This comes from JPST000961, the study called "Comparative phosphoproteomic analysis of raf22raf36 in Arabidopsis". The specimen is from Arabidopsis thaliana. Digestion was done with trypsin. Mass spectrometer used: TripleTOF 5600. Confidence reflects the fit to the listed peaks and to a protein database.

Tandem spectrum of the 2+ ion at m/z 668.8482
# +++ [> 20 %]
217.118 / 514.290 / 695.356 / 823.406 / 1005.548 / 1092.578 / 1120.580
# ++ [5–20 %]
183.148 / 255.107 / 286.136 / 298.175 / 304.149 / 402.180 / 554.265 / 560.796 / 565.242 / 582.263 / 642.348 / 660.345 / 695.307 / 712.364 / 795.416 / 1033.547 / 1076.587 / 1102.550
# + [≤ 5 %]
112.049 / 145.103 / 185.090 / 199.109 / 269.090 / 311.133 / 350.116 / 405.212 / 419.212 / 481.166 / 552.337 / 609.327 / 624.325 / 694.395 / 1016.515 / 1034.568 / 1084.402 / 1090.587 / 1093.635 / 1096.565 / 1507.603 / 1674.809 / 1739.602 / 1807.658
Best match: DRFYIQPLSPT
Estimated confidence: very high, 99%
PTMs: none
Elemental formula: C62H93N15O18
Error: -0.3 ppm
Intensity explained: 79%
Backbone bonds with an ion: 7 of 10
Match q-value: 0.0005
Measured neutral mass: 1335.682 Da
Peptide ends: one end was not made by the enzyme
Stretches of unproven order: D1-F3, P7-L8
Fragment assignments:
m/z 199.109: y_2-H2O
m/z 217.118: y_2
m/z 255.107: b_2-NH3
m/z 286.136: y_3-H2O
m/z 298.175: internal PLS
m/z 304.149: y_3
m/z 402.180: b_3-NH3
m/z 405.212: internal YIQ
m/z 419.212: b_3
m/z 514.290: y_5
m/z 560.796: b_9^2+
m/z 565.242: b_4-NH3
m/z 582.263: b_4
m/z 609.327: b_10^2+
m/z 624.325: y_6-H2O
m/z 642.348: y_6
m/z 660.345: prec-NH3^2+
m/z 695.356: b_5
m/z 795.416: a_6
m/z 823.406: b_6
m/z 1005.548: a_8
m/z 1016.515: b_8-NH3
m/z 1033.547: b_8
m/z 1102.550: b_9-H2O
m/z 1120.580: b_9